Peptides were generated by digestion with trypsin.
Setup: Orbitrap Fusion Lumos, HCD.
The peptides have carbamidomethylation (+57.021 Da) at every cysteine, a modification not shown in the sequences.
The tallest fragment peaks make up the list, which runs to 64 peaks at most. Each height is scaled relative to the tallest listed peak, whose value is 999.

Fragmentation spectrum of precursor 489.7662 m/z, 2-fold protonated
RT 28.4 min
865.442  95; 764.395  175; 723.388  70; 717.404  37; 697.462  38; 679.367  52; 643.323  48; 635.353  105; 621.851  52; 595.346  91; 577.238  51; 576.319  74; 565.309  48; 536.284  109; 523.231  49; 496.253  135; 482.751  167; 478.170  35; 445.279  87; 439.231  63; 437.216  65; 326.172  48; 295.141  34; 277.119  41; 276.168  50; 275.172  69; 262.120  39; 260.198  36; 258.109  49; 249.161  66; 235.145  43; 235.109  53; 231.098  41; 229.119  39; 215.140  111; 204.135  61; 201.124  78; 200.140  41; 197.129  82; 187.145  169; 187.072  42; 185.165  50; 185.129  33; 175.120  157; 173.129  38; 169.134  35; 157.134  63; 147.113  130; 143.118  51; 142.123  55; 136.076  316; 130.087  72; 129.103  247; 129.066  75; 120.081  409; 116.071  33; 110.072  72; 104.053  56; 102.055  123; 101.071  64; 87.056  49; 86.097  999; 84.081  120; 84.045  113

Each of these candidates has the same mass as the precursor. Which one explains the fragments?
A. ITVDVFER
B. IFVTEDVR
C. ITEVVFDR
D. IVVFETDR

Option C: ITEVVFDR.

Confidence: 90%
Other possibilities: LTEVNAGFK, probability 10%
Explained peaks (top candidate): immonium L/I at 86.10 | immonium F at 120.08 | y6+ at 764.40 | a2+ at 187.15 | y1+ at 175.12 | immonium E at 102.06 | immonium E-H2O at 84.05 | b2+ at 215.14 | y4+ at 536.28 | y5+ at 635.35 | y7+ at 865.44 | b2-H2O+ at 197.13 | internal EV-CO at 201.12 | y3+ at 437.22 | b3-H2O+ at 326.17 | internal TE at 231.10 | internal EV at 229.12